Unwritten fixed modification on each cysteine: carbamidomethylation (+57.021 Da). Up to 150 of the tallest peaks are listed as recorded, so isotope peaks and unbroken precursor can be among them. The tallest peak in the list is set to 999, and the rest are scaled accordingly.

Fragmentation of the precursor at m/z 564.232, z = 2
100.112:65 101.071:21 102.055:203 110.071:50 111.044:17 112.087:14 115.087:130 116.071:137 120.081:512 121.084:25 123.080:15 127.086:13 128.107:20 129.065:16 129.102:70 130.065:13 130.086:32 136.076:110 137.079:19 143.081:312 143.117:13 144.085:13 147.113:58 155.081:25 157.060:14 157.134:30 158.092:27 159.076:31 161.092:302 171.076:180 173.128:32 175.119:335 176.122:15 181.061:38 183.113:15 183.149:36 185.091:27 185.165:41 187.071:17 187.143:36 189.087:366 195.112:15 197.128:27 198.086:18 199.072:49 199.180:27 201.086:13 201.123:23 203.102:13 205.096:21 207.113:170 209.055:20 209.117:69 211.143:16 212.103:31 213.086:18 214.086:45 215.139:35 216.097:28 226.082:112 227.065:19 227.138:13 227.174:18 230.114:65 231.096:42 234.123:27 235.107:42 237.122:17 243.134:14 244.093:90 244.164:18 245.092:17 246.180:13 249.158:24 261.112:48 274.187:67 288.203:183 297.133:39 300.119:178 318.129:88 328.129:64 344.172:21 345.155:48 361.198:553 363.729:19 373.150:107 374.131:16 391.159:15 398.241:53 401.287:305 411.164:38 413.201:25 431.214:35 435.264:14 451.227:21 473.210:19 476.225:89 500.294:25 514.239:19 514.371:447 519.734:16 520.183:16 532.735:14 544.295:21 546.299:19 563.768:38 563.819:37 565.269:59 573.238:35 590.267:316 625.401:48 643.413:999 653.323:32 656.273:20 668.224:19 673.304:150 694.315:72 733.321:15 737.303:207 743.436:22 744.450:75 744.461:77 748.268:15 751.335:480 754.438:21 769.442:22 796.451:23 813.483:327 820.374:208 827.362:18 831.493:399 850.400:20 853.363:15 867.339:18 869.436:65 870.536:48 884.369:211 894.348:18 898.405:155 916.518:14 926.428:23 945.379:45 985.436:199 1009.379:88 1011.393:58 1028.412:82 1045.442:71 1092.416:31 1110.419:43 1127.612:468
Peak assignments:
- 102.055: a1
- 112.087: Imm-R-NH3
- 120.081: Imm-F
- 121.084: Imm-F iso1
- 158.092: y1-NH3
- 175.119: y1
- 176.122: y1 iso1
- 216.097: a2
- 226.082: b2-H2O
- 227.065: b2-NH3
- 244.093: b2
- 344.172: y2-NH3
- 361.198: y2
- 373.150: b3-H2O
- 374.131: b3-NH3
- 391.159: b3
- 476.225: y3
- 520.183: b4-H2O
- 573.238: y4-NH3
- 590.267: y4
- 673.304: y5-CH4SO
- 737.303: y5
- 820.374: y6-CH4SO
- 867.339: y6-NH3
- 884.369: y6
Matches:
#1 ENFM[Oxidation]NDWR: 99%
Modifications: oxidation on M4; Chemical formula: C48H66N14O16S; Calculated mass: 1126.4502 Da; Matched intensity: 26%; Cleavages seen: 6 of 7; Precursor neutral mass: 1126.449 Da; Residues the ladder does not order: E1-N2

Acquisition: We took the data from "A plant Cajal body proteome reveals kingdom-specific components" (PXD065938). This one is from Nicotiana benthamiana. Experimental condition: material: leaf nuclear fractions and isolated Cajal bodies; extract: fluorescence-activated sorted nuclei and particles, crosslink reversed; method: label-free, Orbitrap Exploris 480, top20 HCD; pooled peak list. Proteolytic enzyme: trypsin. Multiply charged fragments may be listed at their singly charged m/z, since the data were charge-deconvoluted.